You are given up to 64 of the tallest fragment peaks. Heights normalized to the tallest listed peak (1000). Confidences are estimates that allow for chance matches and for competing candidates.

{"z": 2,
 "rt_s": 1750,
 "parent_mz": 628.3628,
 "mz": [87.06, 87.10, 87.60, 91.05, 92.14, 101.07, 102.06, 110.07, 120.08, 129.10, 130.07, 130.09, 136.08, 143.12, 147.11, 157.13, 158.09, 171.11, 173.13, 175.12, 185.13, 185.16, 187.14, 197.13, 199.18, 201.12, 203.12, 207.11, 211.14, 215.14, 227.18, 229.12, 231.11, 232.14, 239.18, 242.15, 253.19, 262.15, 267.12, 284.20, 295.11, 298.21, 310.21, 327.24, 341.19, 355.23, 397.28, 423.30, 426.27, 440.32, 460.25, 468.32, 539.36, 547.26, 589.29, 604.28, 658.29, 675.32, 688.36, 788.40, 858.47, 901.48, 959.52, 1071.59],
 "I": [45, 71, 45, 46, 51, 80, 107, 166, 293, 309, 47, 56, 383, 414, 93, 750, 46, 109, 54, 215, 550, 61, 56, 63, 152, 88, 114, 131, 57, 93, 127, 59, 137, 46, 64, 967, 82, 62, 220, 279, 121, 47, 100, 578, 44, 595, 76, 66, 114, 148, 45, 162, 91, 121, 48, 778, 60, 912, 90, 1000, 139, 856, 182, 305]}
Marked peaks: 175.12: y1 +R | 262.15: y2 +S | 547.26: y5 +GNN | 604.28: y6 +G | 675.32: y7 +A | 788.40: y8 +L | 901.48: y9 +I | 1071.59: y11 +GI | 185.13: b2 +AI | 242.15: b3 +G | 355.23: b4 +I | 468.32: b5 +I | 158.09: y1-NH3 | 658.29: y7-NH3 | 157.13: a2 | 327.24: a4 | 440.32: a5 | 143.12: internal IG-CO | 171.11: internal IG | 199.18: internal II-CO | 227.18: internal II | 284.20: internal IGI | 298.21: internal ILA | 397.28: internal IGII | 87.06: imm N
Possible peptides:
1) AIGIILAGGNNSR	0.99
Mods: none | Formula: C53H94N18O17 | Calculated mass: 1254.7044 Da | Bond coverage: 9 of 12 | Protein: Glucose-1-phosphate adenylyltransferase (glgD, C7G8C4) | Position in protein: 3-15 | Species: Roseburia intestinalis | Precursor neutral mass: 1254.711 Da | Order taken from the database: A1-I2, G9-N11

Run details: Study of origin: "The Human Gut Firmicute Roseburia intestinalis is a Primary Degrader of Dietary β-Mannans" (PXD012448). Biological source: Roseburia intestinalis L1-82. Experimental condition: strain: L1-82; genome: PRJNA30005; medium: YCFA with 0.5% acetylated galactoglucomannan; time: mid-exponential phase. The protease used was trypsin. Run on Q Exactive, fragmented with HCD.